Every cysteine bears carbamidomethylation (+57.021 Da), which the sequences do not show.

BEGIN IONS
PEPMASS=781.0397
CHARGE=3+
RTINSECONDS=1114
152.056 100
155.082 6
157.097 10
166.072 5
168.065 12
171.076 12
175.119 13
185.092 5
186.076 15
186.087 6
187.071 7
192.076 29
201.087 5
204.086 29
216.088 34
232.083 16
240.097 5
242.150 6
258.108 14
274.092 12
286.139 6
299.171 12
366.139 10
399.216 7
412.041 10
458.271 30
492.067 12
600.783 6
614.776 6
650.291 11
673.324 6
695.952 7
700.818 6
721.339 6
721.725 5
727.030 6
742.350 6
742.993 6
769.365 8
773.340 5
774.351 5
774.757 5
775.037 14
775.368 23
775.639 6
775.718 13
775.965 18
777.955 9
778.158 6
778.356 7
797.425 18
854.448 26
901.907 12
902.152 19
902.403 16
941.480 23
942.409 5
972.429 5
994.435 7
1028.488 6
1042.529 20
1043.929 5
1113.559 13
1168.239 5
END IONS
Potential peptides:
- VGEAEDKENQQATSGPNQPSVR: 90%
PTMs: none; Formula: C94H153N31O39; Backbone bonds with an ion: 10 of 21; Measured neutral mass: 2340.097 Da; Termini: one end was not made by the enzyme; Order taken from the database: V1-G2, A4-N9, P16-Q18, P19-V21
Peak identities: y4 458.27; y8 854.45; y9 941.48; prec-NH3+++ 775.37; y10 1042.53; y7 797.43; internal GEA 258.11; prec-H2O+++ 775.04; y11 1113.56; y1 175.12; b12++ 650.29; b2 157.10; y7++ 399.22; b3 286.14; b11++ 614.78; b13++ 700.82; y19++ 1028.49; internal GEA-H2O 240.10; b9 972.43

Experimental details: Enzyme used for proteolysis: trypsin. Precursor fragmentation: HCD.